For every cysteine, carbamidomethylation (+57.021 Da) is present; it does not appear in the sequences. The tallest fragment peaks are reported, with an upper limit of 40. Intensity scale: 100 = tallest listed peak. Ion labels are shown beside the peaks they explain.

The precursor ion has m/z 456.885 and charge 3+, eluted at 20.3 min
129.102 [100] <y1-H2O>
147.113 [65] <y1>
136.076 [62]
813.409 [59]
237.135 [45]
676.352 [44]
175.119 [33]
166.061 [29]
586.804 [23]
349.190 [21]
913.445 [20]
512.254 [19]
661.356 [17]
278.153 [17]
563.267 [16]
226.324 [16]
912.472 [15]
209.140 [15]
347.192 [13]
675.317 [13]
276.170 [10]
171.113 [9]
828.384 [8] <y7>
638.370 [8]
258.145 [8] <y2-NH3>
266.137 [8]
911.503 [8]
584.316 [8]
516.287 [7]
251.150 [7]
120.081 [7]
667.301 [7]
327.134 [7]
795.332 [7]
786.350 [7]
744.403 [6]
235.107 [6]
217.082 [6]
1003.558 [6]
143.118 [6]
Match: NPSELDTEHAQK
Confidence: 60%

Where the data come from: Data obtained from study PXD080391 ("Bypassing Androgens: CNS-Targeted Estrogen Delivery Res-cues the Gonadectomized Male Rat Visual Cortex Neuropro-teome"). Material from Rattus norvegicus was analysed. The study asks how androgen deprivation by orchiectomy changes the visual cortex proteome of male Brown Norway rats. It also tests whether brain-targeted estradiol delivery from DHED prodrug eye drops reverses these changes. The discovery comparison is intact (naive) versus orchiectomized rats, n=5 each; a second set compares orchiectomized rats given DHED or vehicle eye drops for 21 days. Recorded for this sample: strain: Brown Norway; material: visual cortex. The proteins underwent trypsin digestion. The experiment used Orbitrap Exploris 480 as its mass spectrometer.